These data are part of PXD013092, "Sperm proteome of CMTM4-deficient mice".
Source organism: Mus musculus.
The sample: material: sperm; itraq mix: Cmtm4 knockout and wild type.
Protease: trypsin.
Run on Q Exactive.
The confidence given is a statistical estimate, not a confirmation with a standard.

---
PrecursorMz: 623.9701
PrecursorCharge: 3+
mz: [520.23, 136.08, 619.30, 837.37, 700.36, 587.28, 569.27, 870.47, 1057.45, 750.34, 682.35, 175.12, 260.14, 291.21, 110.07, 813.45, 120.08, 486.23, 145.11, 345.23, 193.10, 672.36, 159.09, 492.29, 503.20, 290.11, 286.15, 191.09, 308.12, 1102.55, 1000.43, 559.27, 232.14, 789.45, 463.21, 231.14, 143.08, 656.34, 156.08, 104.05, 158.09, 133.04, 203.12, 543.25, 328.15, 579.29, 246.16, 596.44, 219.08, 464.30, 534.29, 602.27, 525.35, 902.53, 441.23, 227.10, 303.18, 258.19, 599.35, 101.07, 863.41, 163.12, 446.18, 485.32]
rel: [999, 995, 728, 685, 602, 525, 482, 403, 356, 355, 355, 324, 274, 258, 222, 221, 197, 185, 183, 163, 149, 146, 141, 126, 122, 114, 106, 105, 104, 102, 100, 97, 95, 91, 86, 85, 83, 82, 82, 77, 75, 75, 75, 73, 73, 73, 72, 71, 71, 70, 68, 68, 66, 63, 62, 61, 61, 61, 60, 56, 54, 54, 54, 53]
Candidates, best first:
* [+144.1021]-DPETLLGYSMVGC[+57.0215]QR (99%)
Theoretical neutral mass: 1868.8883 Da
Mass error: +0.1 ppm
Bonds covered: 13 of 14
Organism: Mus musculus
Peak assignments:
ion	m/z
immonium Q	101.07
immonium M	104.05
immonium C(cam)	133.04
immonium Y	136.08
whole tag	145.11
y1-NH3	158.09
y1	175.12
int. SM-CO	191.09
int. SM	219.08
int. PE	227.10
a1	232.14
b1	260.14
y2-NH3	286.15
int. GYS-H2O	290.11
y2	303.18
int. GYS	308.12
int. PET	328.15
int. PETL	441.23
y3-NH3	446.18
y3	463.21
b3	486.23
y4-NH3	503.20
y4	520.23
b4-H2O	569.27
b4	587.28
y5-NH3	602.27
y5	619.30
a5	672.36
b5-H2O	682.35
b5	700.36
y6	750.34
b6	813.45
y7	837.37
b7	870.47
y8	1000.43
y9	1057.45
b9-H2O	1102.55